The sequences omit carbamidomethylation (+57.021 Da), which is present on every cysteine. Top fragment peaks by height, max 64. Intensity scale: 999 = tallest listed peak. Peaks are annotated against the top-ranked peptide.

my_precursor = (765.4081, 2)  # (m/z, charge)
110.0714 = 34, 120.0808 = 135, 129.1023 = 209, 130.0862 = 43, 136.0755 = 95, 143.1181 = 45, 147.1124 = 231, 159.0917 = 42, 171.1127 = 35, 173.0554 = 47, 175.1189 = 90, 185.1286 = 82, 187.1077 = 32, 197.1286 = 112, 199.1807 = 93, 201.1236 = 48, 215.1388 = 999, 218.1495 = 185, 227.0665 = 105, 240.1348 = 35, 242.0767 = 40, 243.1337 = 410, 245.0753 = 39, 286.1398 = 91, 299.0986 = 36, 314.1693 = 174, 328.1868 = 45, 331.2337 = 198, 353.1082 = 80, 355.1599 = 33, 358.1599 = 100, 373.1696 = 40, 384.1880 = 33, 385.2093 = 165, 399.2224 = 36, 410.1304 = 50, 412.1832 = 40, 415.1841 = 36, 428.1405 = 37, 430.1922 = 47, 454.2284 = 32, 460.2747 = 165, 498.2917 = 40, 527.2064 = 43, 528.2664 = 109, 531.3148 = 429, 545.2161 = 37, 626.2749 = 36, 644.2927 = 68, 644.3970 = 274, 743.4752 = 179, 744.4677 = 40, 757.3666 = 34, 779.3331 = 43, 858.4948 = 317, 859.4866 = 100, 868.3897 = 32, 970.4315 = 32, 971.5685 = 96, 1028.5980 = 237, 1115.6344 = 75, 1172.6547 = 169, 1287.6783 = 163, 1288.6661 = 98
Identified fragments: y1-18 at 129.1023 | y1-17 at 130.0862 | internal GL-28 at 143.1181 | y1 at 147.1124 | internal GL at 171.1127 | internal DG at 173.0554 | internal IA at 185.1286 | y2-17 at 201.1236 | a2 at 215.1388 | y2 at 218.1495 | internal ED-18 at 227.0665 | b2 at 243.1337 | internal ED at 245.0753 | internal GLD at 286.1398 | internal IAE at 314.1693 | internal LDV at 328.1868 | y3 at 331.2337 | b3 at 358.1599 | internal SGLD at 373.1696 | internal GLDV at 385.2093 | internal DVIA at 399.2224 | b4 at 415.1841 | y4 at 460.2747 | y5 at 531.3148 | y6 at 644.3970 | y7 at 743.4752 | y8 at 858.4948 | y9 at 971.5685 | y10 at 1028.5980 | y11 at 1115.6344 | y12 at 1172.6547 | y13 at 1287.6783
Call: LEDGSGLDVIAELAK
Posterior probability: 0.99
Chemical formula: C66H112N16O25
Theoretical neutral mass: 1528.7985 Da
Backbone bonds with an ion: 13 of 14
Protein match: Two-component system, response regulator RegA (SAMN04488557_0031, A0A1I7MTG7)
Measured neutral mass: 1528.802 Da

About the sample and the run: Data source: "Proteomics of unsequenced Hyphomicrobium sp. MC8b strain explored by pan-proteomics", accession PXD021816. This sample is of Hyphomicrobium sp. MC8b origin. Recorded for this sample: strain: MC8b; material: cells; medium: mineral minimal medium; time: exponential phase; genome: PRJEB40967. Enzymatic digestion was performed using trypsin. Mass spectrometer used: Q Exactive HF.